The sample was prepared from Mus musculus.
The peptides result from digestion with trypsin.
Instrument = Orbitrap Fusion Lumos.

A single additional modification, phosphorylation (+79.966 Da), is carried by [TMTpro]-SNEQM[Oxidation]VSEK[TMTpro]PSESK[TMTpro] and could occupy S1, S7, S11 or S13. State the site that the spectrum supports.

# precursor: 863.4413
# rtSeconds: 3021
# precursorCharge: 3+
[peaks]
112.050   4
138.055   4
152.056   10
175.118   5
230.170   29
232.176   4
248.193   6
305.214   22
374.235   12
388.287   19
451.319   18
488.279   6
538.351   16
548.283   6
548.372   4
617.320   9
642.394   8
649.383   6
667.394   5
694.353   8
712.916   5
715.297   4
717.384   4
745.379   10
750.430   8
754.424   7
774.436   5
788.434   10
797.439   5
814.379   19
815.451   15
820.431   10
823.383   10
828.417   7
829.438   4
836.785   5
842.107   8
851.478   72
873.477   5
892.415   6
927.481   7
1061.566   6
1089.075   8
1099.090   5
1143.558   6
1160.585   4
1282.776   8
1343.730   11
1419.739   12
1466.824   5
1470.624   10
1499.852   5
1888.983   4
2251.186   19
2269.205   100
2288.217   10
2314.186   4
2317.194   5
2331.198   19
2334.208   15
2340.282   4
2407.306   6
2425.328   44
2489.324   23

y8 2+ at 750.430, y10 2+ at 873.477 and y8 at 1499.852 will fit S1 but will not fit S7. Modification at S1 explains y6 2+ at 642.394, y8 2+ at 750.430 and y5 at 851.478; modification at S11 does not. Localization to S1 is in line with y2 at 538.351, y8 2+ at 750.430 and y5 at 851.478; localization to S13 is not. The position is S1, as in [TMTpro]-S[Phospho]NEQM[Oxidation]VSEK[TMTpro]PSESK[TMTpro].

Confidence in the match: 99%
Peak identities: tag ion 305.214; y1 451.319; b2-H3PO4 488.279; y2 538.351; b3-H3PO4 617.320; y6 2+ 642.394; y3-H2O 649.383; y3 667.394; b3 715.297; b4-H3PO4 745.379; y8 2+ 750.430; y4 754.424; b9-H3PO4 2+ 820.431; precursor-CH4SO 3+ 842.107; y5 851.478; y10 2+ 873.477; b5-H3PO4 892.415; y8 1499.852